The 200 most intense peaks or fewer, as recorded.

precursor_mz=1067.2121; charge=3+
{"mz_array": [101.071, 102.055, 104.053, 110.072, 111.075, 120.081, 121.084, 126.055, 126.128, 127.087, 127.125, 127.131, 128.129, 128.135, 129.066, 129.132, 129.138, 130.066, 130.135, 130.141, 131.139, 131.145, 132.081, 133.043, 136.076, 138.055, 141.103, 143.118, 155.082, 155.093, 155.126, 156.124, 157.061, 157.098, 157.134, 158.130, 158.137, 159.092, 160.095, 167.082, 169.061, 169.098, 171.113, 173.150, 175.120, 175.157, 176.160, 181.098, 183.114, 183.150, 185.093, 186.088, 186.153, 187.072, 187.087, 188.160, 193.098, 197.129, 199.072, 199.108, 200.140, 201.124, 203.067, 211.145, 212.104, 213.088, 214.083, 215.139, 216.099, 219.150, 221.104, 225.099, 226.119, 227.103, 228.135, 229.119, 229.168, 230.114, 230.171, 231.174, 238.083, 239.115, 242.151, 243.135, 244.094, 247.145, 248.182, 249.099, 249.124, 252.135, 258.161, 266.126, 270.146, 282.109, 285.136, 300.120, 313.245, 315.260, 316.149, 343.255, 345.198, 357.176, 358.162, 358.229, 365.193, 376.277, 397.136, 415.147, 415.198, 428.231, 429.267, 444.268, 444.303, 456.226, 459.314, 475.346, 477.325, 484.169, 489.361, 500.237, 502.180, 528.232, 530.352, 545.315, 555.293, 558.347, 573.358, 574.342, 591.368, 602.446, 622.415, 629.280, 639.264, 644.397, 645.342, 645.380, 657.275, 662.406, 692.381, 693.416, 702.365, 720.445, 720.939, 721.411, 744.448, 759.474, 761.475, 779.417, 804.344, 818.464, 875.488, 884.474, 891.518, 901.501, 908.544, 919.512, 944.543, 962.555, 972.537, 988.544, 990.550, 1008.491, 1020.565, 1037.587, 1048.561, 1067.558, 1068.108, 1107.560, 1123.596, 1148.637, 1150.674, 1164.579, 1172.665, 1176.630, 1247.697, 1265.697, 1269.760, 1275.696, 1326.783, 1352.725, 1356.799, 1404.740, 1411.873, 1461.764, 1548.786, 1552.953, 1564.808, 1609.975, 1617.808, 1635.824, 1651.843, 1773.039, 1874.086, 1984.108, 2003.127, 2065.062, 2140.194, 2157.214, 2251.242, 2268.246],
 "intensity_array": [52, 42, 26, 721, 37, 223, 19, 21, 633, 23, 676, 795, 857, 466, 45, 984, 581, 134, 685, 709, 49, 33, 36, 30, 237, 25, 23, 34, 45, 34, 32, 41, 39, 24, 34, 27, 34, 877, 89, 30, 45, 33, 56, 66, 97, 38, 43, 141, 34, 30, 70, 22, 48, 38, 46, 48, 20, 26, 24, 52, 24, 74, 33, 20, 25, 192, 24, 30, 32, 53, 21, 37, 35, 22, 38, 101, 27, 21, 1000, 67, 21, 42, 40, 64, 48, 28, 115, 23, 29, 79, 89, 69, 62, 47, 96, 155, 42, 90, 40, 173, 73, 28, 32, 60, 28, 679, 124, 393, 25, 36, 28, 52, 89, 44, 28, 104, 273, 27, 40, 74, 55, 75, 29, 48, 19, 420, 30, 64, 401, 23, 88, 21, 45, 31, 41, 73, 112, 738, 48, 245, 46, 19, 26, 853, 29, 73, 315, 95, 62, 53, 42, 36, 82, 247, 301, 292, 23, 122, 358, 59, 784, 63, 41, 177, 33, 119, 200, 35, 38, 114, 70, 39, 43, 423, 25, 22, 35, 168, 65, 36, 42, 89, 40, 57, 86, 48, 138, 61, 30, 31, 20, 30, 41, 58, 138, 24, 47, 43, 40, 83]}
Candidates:
* (tmt)-ITNYPTAWVEGSSPDSDLEFVANTK(tmt) [0.99]
Modified residues: a TMT 6/10/11-plex tag on the N-terminus and a TMT 6/10/11-plex tag on K25
Chemical formula: C138[13C]8H221N31[15N]2O47
Theoretical neutral mass: 3198.6127 Da
Precursor mass error: +0.6 ppm
Matched intensity: 77%
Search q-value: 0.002
From protein: Centriole and centriolar satellite protein OFD1 (OFD1, O75665)
Protein's organism: Homo sapiens
Measured neutral mass: 3198.614 Da
Peak labels:
102.055	Imm-E
120.081	Imm-F
121.084	Imm-F 13C
126.128	reporter ion
127.125	reporter ion
127.131	reporter ion
128.129	reporter ion
128.135	reporter ion
129.132	reporter ion
129.138	reporter ion
130.135	reporter ion
130.141	reporter ion
131.139	reporter ion
131.145	reporter ion
136.076	Imm-Y
143.118	internal VA-28
157.098	internal SP-28
159.092	Imm-W
160.095	Imm-W 13C
167.082	internal SP-18
169.061	internal EG-18
171.113	internal VA
181.098	internal PT-18
185.093	internal SP
186.088	internal AN
187.072	internal EG
199.108	internal PT
201.124	internal VE-28
203.067	internal DS
213.088	internal PD
215.139	internal LE-28
216.099	internal TN
219.150	internal FV-28
229.119	internal VE
230.171	whole tag
231.174	whole tag 13C
243.135	internal LE
247.145	internal FV
252.135	internal PTA-18
270.146	internal PTA
282.109	internal SPD-18
300.120	internal SPD
315.260	a1
316.149	internal SDL
343.255	b1
358.162	internal DLE
376.277	y1
415.147	internal PDSD
415.198	internal WVE
444.303	b2
456.226	internal PTAW
459.314	y2-18
477.325	y2
528.232	internal PDSDL
530.352	a3
555.293	internal PTAWV
558.347	b3
573.358	y3-18
574.342	y3-17
591.368	y3
644.397	y4-18
645.380	y4-17
657.275	internal PDSDLE
662.406	y4
693.416	a4
721.411	b4
744.448	y5-17
761.475	y5
818.464	b5
891.518	y6-17
901.501	b6-18
908.544	y6
919.512	b6
962.555	a7
972.537	b7-18
990.550	b7
1020.565	y7-17
1037.587	y7
1148.637	a8
1150.674	y8
1176.630	b8
1247.697	y9-18
1265.697	y9
1275.696	b9
1352.725	y10
1404.740	b10
1461.764	b11
1548.786	b12
1564.808	y12
1617.808	b13-18
1635.824	b13
1651.843	y13

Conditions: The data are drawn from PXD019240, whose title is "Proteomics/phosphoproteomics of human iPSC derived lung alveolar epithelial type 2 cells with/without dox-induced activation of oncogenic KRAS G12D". The biological material was derived from Homo sapiens. The sample: strain: iPSC line with NKX2-1 GFP and SFTPC tdTomato reporters; material: iPSC-derived alveolar epithelial type 2 cells; genotype: doxycycline-inducible KRAS G12D in AAVS1; extract: whole proteome; tmt mix: doxycycline vs vehicle. The digestion used trypsin. Recorded on Q Exactive HF-X. Charge deconvolution was applied to those fragments whose charge was readable.